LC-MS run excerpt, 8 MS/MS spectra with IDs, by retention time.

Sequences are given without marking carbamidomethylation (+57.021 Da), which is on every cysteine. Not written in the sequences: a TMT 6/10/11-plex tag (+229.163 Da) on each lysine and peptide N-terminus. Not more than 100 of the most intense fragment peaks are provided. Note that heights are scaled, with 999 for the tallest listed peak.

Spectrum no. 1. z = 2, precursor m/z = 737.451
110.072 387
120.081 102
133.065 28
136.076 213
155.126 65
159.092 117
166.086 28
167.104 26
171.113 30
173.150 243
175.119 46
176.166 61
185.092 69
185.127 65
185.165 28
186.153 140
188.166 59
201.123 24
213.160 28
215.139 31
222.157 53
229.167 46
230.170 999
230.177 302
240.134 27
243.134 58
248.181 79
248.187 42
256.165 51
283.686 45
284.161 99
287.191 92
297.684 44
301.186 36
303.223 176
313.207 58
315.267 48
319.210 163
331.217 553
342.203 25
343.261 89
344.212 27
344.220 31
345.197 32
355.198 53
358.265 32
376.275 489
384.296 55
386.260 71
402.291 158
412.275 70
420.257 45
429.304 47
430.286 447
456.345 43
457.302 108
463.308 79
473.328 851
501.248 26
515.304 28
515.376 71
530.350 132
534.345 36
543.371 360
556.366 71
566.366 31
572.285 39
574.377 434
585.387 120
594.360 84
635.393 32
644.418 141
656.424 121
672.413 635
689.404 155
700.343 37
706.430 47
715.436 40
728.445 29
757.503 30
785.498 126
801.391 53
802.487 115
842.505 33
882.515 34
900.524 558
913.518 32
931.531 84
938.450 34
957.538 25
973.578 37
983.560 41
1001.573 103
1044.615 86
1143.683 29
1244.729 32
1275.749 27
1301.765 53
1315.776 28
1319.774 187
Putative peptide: TVLEIDTPK [almost certain, 99%]
Modified residues: only the fixed ones
Formula: C61[13C]8H118N12[15N]2O20
Intensity explained: 60%
Cleavages seen: 8 of 8
Ions assigned: [(230.170, "tag ion"), (473.328, "y2"), (672.413, "b4"), (900.524, "b6"), (331.217, "b1"), (376.275, "y1"), (430.286, "b2"), (574.377, "y3"), (543.371, "b3"), (303.223, "a1"), (402.291, "a2"), (689.404, "y4"), (644.418, "a4"), (785.498, "b5"), (802.487, "y5"), (1001.573, "b7"), (1044.615, "y7"), (931.531, "y6"), (515.376, "a3"), (556.366, "y3-H2O"), (412.275, "b2-H2O"), (243.134, "int(LE)"), (983.560, "b7-H2O"), (973.578, "a7"), (882.515, "b6-H2O"), (913.518, "y6-H2O"), (358.265, "y1-H2O"), (215.139, "int(LE-CO)"), (757.503, "a5"), (728.445, "p-H2O^2"), (1143.683, "y8"), (213.160, "int(VL)"), (185.165, "int(VL-CO)"), (342.203, "int(VLE)")]

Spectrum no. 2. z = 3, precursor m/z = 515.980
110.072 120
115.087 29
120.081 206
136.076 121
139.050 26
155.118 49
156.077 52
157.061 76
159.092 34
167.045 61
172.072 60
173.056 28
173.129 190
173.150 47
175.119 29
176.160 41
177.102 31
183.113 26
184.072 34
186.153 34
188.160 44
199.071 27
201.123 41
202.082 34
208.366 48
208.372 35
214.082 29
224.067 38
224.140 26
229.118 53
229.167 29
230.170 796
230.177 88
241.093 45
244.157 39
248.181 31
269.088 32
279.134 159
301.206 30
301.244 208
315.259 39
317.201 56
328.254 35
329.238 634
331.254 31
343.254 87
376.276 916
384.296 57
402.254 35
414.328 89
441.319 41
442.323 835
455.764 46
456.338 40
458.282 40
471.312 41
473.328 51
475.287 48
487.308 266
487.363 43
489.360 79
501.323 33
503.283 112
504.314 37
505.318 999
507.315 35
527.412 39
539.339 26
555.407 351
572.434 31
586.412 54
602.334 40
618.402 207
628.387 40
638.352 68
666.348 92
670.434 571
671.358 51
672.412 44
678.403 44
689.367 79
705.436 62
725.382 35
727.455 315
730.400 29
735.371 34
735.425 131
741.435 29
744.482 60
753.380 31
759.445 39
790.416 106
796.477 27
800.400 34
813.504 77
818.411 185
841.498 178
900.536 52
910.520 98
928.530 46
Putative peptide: VILDGNSLEK [almost certain, 99%]
Modified residues: only the fixed ones
Formula: C63[13C]8H122N14[15N]2O21
Intensity explained: 65%
Cleavages seen: 9 of 9
Ions assigned: [(505.318, "y2"), (376.276, "y1"), (442.323, "b2"), (230.170, "tag ion"), (329.238, "b1"), (670.434, "b4"), (555.407, "b3"), (727.455, "b5"), (487.308, "y2-H2O"), (301.244, "a1"), (618.402, "y3"), (173.129, "int(SL-CO)"), (841.498, "b6"), (910.520, "b7-H2O"), (414.328, "a2"), (813.504, "a6"), (705.436, "y4"), (172.072, "int(GN)"), (229.118, "int(LD)"), (900.536, "a7"), (928.530, "b7"), (201.123, "int(SL)"), (527.412, "a3"), (244.157, "y2-H2O^2"), (184.072, "int(NS-H2O)"), (202.082, "int(NS)"), (173.056, "int(DG)"), (183.113, "int(SL-H2O)")]

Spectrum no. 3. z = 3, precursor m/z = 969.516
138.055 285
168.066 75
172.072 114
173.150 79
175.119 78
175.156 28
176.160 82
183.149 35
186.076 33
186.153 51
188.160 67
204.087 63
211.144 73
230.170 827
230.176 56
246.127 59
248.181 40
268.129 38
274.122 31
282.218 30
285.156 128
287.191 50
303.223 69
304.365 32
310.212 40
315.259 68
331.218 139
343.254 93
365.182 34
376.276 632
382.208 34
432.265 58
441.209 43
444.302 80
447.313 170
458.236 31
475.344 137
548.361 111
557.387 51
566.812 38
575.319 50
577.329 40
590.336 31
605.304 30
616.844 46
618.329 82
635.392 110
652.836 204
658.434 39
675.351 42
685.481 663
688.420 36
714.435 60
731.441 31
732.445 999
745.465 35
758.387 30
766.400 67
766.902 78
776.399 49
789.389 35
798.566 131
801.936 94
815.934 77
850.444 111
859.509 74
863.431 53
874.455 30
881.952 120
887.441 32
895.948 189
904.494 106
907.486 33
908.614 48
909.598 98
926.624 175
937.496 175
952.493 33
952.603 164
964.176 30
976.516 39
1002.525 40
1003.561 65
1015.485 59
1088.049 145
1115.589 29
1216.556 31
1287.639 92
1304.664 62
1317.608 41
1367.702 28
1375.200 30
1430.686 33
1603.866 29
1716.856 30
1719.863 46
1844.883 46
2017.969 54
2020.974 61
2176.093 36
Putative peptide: TTGEGTSLRGDINVCIVGDPSTAK [almost certain, 99%]
Modified residues: only the fixed ones
Formula: C116[13C]8H210N32[15N]2O43S
Intensity explained: 52%
Cleavages seen: 19 of 23
Ions assigned: [(732.445, "y5"), (230.170, "tag ion"), (376.276, "y1"), (652.836, "b11^2"), (895.948, "b15^2"), (447.313, "y2"), (1088.049, "b19^2"), (331.218, "b1"), (850.444, "y14-H2O^2"), (548.361, "y3"), (635.392, "y4"), (904.494, "y7"), (801.936, "y13^2"), (1287.639, "b11-NH3"), (618.329, "b4"), (766.902, "b13^2 iso1"), (815.934, "b14^2"), (303.223, "a1"), (766.400, "b13^2"), (1003.561, "y8"), (1304.664, "b11"), (714.435, "y5-H2O"), (246.127, "int(CI-CO)"), (432.265, "b2"), (863.431, "b7"), (776.399, "b6"), (675.351, "b5"), (976.516, "b8"), (566.812, "b9^2"), (952.493, "b16^2"), (887.441, "b15-NH3^2"), (590.336, "a4"), (274.122, "int(CI)"), (758.387, "b6-H2O"), (1115.589, "b9-NH3")]

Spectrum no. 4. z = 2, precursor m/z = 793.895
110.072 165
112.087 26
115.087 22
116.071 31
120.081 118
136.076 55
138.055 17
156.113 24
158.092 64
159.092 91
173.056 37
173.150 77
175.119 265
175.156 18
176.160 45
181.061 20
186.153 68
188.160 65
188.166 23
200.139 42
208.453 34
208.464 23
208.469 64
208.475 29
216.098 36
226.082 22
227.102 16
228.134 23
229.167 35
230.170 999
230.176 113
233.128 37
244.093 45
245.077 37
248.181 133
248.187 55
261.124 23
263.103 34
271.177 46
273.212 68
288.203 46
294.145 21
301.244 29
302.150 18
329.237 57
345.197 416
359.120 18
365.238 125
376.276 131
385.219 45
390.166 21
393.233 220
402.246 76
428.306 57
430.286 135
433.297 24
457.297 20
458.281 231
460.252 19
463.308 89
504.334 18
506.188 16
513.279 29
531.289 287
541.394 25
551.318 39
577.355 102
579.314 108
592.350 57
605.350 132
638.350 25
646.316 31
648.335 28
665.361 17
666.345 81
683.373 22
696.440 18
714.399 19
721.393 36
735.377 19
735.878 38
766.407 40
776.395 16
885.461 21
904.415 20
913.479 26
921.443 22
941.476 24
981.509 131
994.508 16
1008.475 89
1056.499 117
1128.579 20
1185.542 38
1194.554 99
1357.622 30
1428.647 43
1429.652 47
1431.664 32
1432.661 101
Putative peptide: YWSQFDENIR [almost certain, 99%]
Modified residues: only the fixed ones
Formula: C70[13C]4H104N17[15N]O21
Intensity explained: 47%
Cleavages seen: 8 of 9
Ions assigned: [(230.170, "tag ion"), (531.289, "y4"), (175.119, "y1"), (393.233, "b1"), (365.238, "a1"), (120.081, "immonium F"), (1056.499, "b6"), (579.314, "b2"), (1194.554, "y9"), (159.092, "immonium W"), (1008.475, "y8"), (666.345, "b3"), (402.246, "y3"), (158.092, "y1-NH3"), (136.076, "immonium Y"), (288.203, "y2"), (271.177, "y2-NH3"), (385.219, "y3-NH3"), (551.318, "a2"), (1185.542, "b7"), (646.316, "y5"), (513.279, "y4-H2O"), (648.335, "b3-H2O"), (913.479, "a5"), (112.087, "immonium R-NH3"), (638.350, "a3"), (941.476, "b5"), (921.443, "y7"), (904.415, "y7-NH3"), (359.120, "int(DEN)"), (506.188, "int(FDEN)"), (776.395, "b4-H2O")]
Apparently also in the isolation window: DLFPYEESK/2 at m/z 793.43, with y1 376.276, b2 458.281, y2 463.308, y3 592.350, b3 605.350, y4 721.393, y6 981.509, b6 994.508, y7 1128.579

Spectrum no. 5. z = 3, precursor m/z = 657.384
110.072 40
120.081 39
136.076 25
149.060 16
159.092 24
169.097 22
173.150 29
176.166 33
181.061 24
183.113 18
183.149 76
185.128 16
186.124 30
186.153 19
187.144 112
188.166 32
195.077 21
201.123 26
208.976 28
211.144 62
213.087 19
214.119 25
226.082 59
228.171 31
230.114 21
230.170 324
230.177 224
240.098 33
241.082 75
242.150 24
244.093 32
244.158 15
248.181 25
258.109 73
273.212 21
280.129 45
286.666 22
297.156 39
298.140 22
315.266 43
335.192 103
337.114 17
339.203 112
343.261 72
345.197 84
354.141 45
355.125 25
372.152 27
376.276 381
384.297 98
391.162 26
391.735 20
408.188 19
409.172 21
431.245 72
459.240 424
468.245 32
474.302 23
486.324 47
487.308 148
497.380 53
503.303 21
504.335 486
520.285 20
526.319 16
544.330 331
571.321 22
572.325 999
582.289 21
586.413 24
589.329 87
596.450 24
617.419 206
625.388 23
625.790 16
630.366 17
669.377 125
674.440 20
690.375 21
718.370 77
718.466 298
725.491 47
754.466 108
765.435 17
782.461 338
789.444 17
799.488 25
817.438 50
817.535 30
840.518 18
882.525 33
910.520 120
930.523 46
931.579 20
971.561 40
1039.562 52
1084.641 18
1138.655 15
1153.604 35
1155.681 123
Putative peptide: DNLPLQENVTIQK [almost certain, 99%]
Modified residues: only the fixed ones
Formula: C81[13C]8H150N20[15N]2O27
Intensity explained: 70%
Cleavages seen: 12 of 12
Ions assigned: [(572.325, "b3"), (504.335, "y2"), (459.240, "b2"), (376.276, "y1"), (782.461, "b5"), (544.330, "a3"), (230.170, "tag ion"), (718.466, "y4"), (617.419, "y3"), (487.308, "y2-NH3"), (669.377, "b4"), (910.520, "b6"), (339.203, "int(PLQ)"), (754.466, "a5"), (345.197, "b1"), (183.149, "int(LP-CO)"), (258.109, "int(QE)"), (431.245, "a2"), (211.144, "int(LP)"), (226.082, "int(EN-H2O)"), (1039.562, "b7"), (486.324, "y2-H2O"), (354.141, "int(QEN-H2O)"), (1153.604, "b8"), (240.098, "int(QE-H2O)"), (882.525, "a6"), (244.093, "int(EN)"), (468.245, "int(PLQE)"), (186.124, "int(NV-CO)"), (817.535, "y5"), (372.152, "int(QEN)"), (201.123, "int(VT)"), (214.119, "int(NV)"), (242.150, "int(LQ)"), (230.114, "int(QE-CO)"), (582.289, "int(PLQEN)"), (931.579, "y6"), (183.113, "int(VT-H2O)"), (765.435, "b5-NH3"), (244.158, "y2-NH3^2")]

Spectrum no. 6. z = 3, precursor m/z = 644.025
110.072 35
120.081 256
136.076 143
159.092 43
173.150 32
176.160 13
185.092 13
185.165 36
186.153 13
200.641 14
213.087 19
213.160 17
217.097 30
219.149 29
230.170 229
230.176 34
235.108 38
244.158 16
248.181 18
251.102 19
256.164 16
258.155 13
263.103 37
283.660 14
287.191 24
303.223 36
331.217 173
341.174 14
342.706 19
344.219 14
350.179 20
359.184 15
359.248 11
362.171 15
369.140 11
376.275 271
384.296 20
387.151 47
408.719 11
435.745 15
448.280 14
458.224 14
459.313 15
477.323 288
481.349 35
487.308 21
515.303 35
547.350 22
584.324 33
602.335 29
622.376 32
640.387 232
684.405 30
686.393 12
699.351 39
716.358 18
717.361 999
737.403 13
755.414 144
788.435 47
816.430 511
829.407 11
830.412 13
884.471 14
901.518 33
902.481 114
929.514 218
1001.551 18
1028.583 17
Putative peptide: TPSSDVLVFDYTK [almost certain, 99%]
Modified residues: only the fixed ones
Formula: C83[13C]8H142N16[15N]2O27
Intensity explained: 86%
Cleavages seen: 11 of 12
Ions assigned: [(717.361, "b5"), (816.430, "b6"), (477.323, "y2"), (376.275, "y1"), (120.081, "immonium F"), (640.387, "y3"), (230.170, "tag ion"), (929.514, "b7"), (331.217, "b1"), (755.414, "y4"), (136.076, "immonium Y"), (902.481, "y5"), (788.435, "a6"), (387.151, "int(PSSD)"), (699.351, "b5-H2O"), (235.108, "int(FD-CO)"), (263.103, "int(FD)"), (303.223, "a1"), (185.165, "int(VL-CO)"), (515.303, "b3"), (584.324, "b4-H2O"), (901.518, "a7"), (622.376, "y3-H2O"), (602.335, "b4"), (487.308, "a3"), (1001.551, "y6"), (1028.583, "b8"), (213.160, "int(VL)"), (459.313, "y2-H2O"), (362.171, "int(VFD)"), (884.471, "y5-H2O"), (185.092, "int(PS)"), (737.403, "y4-H2O"), (359.248, "y1-NH3")]

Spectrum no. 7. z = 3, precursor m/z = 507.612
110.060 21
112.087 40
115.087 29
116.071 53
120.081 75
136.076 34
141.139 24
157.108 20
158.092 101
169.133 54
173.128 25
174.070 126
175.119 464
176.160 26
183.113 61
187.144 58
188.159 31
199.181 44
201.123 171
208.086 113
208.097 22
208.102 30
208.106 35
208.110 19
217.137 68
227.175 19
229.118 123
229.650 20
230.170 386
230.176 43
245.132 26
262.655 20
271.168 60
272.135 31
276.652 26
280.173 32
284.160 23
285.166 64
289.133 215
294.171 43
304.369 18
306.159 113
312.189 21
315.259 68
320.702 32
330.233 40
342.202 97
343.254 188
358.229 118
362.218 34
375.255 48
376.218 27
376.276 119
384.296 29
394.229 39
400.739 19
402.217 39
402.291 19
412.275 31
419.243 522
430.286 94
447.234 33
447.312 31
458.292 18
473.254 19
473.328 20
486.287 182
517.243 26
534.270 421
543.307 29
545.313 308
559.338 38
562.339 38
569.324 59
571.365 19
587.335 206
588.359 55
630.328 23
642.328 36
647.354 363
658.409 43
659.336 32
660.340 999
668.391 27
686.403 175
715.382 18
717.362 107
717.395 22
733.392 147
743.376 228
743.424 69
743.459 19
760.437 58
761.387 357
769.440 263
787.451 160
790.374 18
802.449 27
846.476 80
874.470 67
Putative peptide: LSDDTLLDIMR [almost certain, 99%]
Modified residues: only the fixed ones
Formula: C62[13C]4H114N15[15N]O22S
Intensity explained: 63%
Cleavages seen: 10 of 10
Ions assigned: [(660.340, "b4"), (419.243, "y3"), (175.119, "y1"), (534.270, "y4"), (230.170, "tag ion"), (647.354, "y5"), (761.387, "b5"), (545.313, "b3"), (743.376, "b5-H2O"), (289.133, "y2-NH3"), (343.254, "b1"), (201.123, "int(LD-CO)"), (733.392, "a5"), (229.118, "int(LD)"), (306.159, "y2"), (158.092, "y1-NH3"), (342.202, "int(LLD)"), (430.286, "b2"), (846.476, "a6"), (315.259, "a1"), (217.137, "int(IM-CO)"), (874.470, "b6"), (760.437, "y6"), (199.181, "int(LL-CO)"), (112.087, "immonium R-NH3"), (402.217, "y3-NH3"), (642.328, "b4-H2O"), (412.275, "b2-H2O"), (245.132, "int(IM)"), (517.243, "y4-NH3"), (630.328, "y5-NH3"), (157.108, "y1-H2O"), (402.291, "a2"), (227.175, "int(LL)")]

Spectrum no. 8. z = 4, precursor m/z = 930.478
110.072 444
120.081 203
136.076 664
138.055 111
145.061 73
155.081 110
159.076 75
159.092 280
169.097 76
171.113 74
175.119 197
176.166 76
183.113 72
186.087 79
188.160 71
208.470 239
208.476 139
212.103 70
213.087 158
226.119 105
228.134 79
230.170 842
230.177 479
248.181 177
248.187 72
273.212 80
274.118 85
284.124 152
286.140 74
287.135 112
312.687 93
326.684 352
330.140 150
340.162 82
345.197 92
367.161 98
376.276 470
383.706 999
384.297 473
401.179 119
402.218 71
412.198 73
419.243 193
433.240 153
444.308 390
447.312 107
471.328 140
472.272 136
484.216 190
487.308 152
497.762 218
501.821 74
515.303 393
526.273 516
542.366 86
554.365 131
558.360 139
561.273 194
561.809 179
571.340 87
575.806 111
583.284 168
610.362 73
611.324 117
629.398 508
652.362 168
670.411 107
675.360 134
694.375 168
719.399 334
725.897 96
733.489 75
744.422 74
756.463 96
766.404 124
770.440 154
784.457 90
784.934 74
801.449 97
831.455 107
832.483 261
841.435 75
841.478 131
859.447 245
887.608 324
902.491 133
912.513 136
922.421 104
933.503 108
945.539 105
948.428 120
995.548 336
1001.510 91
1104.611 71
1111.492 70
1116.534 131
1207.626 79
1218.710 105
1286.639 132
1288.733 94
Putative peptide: DGIHNVEGVAVDWMGDNLYWTDDGPKK [almost certain, 99%]
Modified residues: only the fixed ones
Formula: C158[13C]12H255N38[15N]3O50S
Intensity explained: 41%
Cleavages seen: 14 of 26
Ions assigned: [(383.706, "b5^2"), (230.170, "tag ion"), (136.076, "immonium Y"), (526.273, "b8^2"), (376.276, "y1"), (110.072, "immonium H"), (515.303, "b3"), (444.308, "y4^2"), (326.684, "b4^2"), (887.608, "y4"), (159.092, "immonium W"), (497.762, "b7^2"), (652.362, "b4"), (433.240, "b6^2"), (487.308, "a3"), (766.404, "b5"), (401.179, "int(VDW)"), (611.324, "b10^2"), (575.806, "b9^2"), (1218.710, "y7"), (345.197, "b1"), (228.134, "int(GVA)"), (286.140, "int(VEG)"), (501.821, "y5^2"), (402.218, "b2")]

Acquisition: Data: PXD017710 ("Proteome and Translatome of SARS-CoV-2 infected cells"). Sample organism: Homo sapiens. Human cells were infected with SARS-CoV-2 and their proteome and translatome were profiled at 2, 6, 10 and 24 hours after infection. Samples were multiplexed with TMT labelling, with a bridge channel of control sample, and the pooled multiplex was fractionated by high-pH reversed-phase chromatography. Experimental condition: run type: fraction series; material: cells; fraction: 4. Proteolytic enzyme: trypsin. The fragmentation method was HCD, and the measurements were made on Q Exactive HF.